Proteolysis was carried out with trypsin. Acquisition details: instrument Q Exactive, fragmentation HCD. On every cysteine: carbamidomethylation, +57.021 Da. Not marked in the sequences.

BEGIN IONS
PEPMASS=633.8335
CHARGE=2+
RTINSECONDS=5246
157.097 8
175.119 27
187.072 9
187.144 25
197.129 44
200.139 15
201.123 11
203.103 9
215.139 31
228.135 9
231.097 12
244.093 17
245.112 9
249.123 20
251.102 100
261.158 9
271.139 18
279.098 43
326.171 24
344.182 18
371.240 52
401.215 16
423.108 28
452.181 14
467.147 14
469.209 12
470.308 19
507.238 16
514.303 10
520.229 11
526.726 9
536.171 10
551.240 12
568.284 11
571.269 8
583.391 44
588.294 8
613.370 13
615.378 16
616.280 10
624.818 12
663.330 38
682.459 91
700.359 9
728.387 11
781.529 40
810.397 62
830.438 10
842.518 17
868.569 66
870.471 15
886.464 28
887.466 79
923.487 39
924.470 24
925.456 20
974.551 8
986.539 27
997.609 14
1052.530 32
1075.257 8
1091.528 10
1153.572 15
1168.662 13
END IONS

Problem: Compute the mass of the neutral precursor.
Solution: 1265.652 Da, i.e. (m/z − 1.00728) × 2.

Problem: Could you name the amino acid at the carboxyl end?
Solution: Lysine, written K.

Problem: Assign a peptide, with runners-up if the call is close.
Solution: ITEIFGVESSGK
Conf.: high, 99%

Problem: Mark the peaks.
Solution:
a2	187.14
b2-H2O	197.13
b2	215.14
b3-H2O	326.17
b3	344.18
y5	507.24
y11-H2O^2+	568.28
y6-H2O	588.29
precursor-H2O^2+	624.82
y7	663.33
y8	810.40
y9	923.49
y10	1052.53
y11	1153.57
Probably co-isolated: VGNESVVLVPVR [z=2] - b2 157.10, y1 175.12, b3 271.14, y3 371.24, y4 470.31, y5 583.39, y6 682.46, y7 781.53, y9 997.61, y11 1168.66